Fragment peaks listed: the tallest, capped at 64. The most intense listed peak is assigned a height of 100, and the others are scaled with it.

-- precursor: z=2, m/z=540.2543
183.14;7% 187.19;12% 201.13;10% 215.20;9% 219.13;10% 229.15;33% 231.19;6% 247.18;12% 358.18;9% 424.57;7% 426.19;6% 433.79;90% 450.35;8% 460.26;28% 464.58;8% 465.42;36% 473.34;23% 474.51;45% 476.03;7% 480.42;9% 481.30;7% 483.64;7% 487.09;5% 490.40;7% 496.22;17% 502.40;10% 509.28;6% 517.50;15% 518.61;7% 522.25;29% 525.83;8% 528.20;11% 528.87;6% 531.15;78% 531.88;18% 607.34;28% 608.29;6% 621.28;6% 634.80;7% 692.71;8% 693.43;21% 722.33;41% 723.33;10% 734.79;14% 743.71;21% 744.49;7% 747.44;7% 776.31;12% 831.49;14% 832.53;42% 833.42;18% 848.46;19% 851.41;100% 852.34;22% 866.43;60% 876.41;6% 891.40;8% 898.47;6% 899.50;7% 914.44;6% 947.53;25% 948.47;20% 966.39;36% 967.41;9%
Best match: IDEDFRDGL (high)
Mods: none
Formula: C46H70N12O18
Matched intensity: 39%
Backbone bonds with an ion: 7 of 8
From protein: Alpha-actinin-4 (ACTN4, O43707)
Neutral mass: 1078.494 Da
Cleavage: one end was not made by the enzyme
Order not shown by the fragments: G8-L9
Assignments:
460.26 y4
607.34 y5
722.33 y6
851.41 y7
426.19 y7^2
966.39 y8
483.64 y8^2
229.15 b2
358.18 b3
473.34 b4
776.31 b6
891.40 b7
201.13 a2
531.15 prec-H2O^2
608.29 y5+i
723.33 y6+i
852.34 y7+i
967.41 y8+i

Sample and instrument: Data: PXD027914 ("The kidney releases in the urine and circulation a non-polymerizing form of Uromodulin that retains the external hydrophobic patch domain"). The material is from Homo sapiens. The sample: method: Orbitrap Fusion Lumos, chymotrypsin digest, CID. The digest was prepared with chymotrypsin. Fragmentation method: CID. Low-resolution MS/MS; allow 0.5 m/z on fragment masses.